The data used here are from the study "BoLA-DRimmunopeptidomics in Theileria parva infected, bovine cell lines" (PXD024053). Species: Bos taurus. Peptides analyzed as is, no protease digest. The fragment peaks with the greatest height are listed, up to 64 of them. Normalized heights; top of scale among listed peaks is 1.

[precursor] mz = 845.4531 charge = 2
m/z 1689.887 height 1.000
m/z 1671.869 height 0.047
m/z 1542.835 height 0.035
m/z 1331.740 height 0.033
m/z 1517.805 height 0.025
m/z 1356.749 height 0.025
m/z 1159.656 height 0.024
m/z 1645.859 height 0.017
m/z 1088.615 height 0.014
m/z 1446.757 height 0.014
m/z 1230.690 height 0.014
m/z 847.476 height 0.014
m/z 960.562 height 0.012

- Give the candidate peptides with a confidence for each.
  TAADTAAQITKRKWE (0.99)

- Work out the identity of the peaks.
  847.476,y6
960.562,y7
1088.615,y8
1159.656,y9
1230.690,y10
1331.740,y11
1356.749,b13
1446.757,y12
1517.805,y13
1542.835,b14
1689.887,p

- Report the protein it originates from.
  BOLA class I histocompatibility antigen, alpha chain BL3-7 (P13753), residues 161 to 175 (other genes whose proteins hold it: 112).

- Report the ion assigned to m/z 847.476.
  m/z: 847.476 | Ion: y6 | Description: the last 6 residues (TKRKWE), charge 1+